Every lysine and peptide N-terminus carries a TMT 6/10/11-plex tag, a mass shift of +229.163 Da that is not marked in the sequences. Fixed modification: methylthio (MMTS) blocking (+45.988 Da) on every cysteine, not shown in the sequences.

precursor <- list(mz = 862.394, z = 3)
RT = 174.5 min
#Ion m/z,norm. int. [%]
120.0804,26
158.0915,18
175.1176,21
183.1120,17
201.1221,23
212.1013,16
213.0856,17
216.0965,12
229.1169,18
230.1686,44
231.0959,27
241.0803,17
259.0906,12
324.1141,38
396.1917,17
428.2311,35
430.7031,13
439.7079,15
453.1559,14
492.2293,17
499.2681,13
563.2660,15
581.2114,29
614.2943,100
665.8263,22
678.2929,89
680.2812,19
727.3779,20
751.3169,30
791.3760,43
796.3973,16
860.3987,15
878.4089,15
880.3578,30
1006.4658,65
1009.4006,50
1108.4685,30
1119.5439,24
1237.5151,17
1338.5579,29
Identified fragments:
m/z 158.09: y1-NH3
m/z 175.12: y1
m/z 183.11: internal LS-H2O
m/z 201.12: internal LS
m/z 213.09: internal TE-H2O
m/z 216.10: internal SQ
m/z 229.12: internal DL
m/z 230.17: intact tag
m/z 231.10: internal TE
m/z 241.08: internal EE-H2O
m/z 259.09: internal EE
m/z 324.11: y2
m/z 428.23: b2-CH4SO
m/z 453.16: y3
m/z 492.23: b2
m/z 499.27: b3-CH4SO
m/z 563.27: b3
m/z 581.21: y4
m/z 614.29: b4-CH4SO
m/z 678.29: b4
m/z 680.28: y5
m/z 727.38: b5-CH4SO
m/z 751.32: y6
m/z 791.38: b5
m/z 860.40: b6-H2O
m/z 878.41: b6
m/z 880.36: y7
m/z 1006.47: b7
m/z 1009.40: y8
m/z 1108.47: y9
m/z 1119.54: b8
m/z 1237.52: y10
m/z 1338.56: y11
Potential peptides:
1) M[Oxidation]DADLSQLQTEVEEAVQECR (99%)
Calculated monoisotopic mass: 2584.1658 Da
Cleavages seen: 18 of 19

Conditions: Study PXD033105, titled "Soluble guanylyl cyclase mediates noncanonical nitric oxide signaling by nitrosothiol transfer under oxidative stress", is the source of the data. Species in the dataset: Mus musculus and Rattus norvegicus. Digestion enzyme: trypsin. Instrument = Q Exactive HF.